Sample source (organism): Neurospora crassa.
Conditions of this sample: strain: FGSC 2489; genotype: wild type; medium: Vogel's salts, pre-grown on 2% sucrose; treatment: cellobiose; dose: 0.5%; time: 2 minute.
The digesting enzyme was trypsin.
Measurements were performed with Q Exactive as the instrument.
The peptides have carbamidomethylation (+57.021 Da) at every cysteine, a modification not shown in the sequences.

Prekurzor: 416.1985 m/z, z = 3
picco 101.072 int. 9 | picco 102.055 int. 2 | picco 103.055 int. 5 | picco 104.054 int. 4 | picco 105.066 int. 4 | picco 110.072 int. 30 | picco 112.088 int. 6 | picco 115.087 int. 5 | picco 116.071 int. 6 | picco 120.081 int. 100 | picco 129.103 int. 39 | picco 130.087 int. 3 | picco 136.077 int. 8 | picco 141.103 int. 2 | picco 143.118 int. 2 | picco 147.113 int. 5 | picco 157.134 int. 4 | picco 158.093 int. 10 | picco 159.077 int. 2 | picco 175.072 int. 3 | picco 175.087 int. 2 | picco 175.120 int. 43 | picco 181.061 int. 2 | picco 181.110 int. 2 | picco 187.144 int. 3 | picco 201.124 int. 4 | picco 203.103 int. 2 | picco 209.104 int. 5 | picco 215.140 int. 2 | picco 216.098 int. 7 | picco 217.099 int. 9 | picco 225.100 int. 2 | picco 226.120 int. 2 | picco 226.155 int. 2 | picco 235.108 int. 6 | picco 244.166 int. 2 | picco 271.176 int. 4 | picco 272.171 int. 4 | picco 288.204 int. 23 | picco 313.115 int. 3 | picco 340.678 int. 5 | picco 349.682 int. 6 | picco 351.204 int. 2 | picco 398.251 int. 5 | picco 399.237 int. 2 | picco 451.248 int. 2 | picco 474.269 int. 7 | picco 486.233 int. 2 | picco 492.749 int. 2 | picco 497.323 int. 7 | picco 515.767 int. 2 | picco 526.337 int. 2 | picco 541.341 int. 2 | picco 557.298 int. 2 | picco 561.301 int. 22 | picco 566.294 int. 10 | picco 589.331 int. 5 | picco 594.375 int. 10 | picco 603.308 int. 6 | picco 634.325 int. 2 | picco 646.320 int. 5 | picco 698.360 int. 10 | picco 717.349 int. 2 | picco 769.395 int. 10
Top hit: FDSQAHSGEIR
Confidence: 99%
Modifications: none
Calculated monoisotopic mass: 1245.5738 Da
Share of listed intensity explained: 62%
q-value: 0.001
Species: Neurospora crassa
Neutral mass: 1245.574 Da
Annotated peaks: 101.07 (Imm-Q), 102.06 (Imm-E), 110.07 (Imm-H), 112.09 (Imm-R-NH3), 120.08 (Imm-F), 158.09 (y1-NH3), 175.12 (y1), 181.11 (int(AH-CO)), 209.10 (int(AH)), 216.10 (int(SQ)), 225.10 (int(HS)), 235.11 (a2), 271.18 (y2-NH3), 288.20 (y2), 340.68 (y6-H2O^2), 349.68 (y6^2), 399.24 (y3-H2O), 474.27 (y4), 492.75 (y9^2), 561.30 (y5), 698.36 (y6), 769.40 (y7)